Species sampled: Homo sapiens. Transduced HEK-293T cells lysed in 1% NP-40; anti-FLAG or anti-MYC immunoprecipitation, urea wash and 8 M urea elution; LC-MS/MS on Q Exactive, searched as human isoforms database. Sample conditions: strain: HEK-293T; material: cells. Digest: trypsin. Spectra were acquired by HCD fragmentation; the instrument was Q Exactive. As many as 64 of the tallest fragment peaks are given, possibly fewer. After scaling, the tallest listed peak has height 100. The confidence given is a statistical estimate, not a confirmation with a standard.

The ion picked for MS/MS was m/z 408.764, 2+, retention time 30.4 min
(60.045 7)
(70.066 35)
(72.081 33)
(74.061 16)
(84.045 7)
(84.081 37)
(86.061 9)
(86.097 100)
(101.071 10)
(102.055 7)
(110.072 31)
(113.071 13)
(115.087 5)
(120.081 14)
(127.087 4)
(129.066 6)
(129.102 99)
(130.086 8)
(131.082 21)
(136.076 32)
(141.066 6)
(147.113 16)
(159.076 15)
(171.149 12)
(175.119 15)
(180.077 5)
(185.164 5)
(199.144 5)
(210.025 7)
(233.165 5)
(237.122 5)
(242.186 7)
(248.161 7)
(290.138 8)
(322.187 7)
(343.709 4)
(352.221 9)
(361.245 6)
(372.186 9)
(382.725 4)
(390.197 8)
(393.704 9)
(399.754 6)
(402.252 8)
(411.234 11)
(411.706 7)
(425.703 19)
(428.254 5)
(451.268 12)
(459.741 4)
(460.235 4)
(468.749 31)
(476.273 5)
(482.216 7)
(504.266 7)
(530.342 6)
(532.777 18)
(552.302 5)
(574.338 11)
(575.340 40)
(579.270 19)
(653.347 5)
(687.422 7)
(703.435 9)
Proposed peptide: LKVDLTK [favoured, 80%] / LKVSELK [outside chance, 10%]
Peak annotations under the best match: 72.081 = imm V, 74.061 = imm T, 84.081 = imm K-NH3, 86.097 = imm L/I, 129.102 = y(1)-H2O, 130.086 = y(1)-NH3, 147.113 = y(1), 242.186 = b(2), 248.161 = y(2), 343.709 = y(6)-NH3++, 352.221 = y(6)++, 361.245 = y(3), 399.754 = p-H2O++, 476.273 = y(4), 575.340 = y(5), 703.435 = y(6)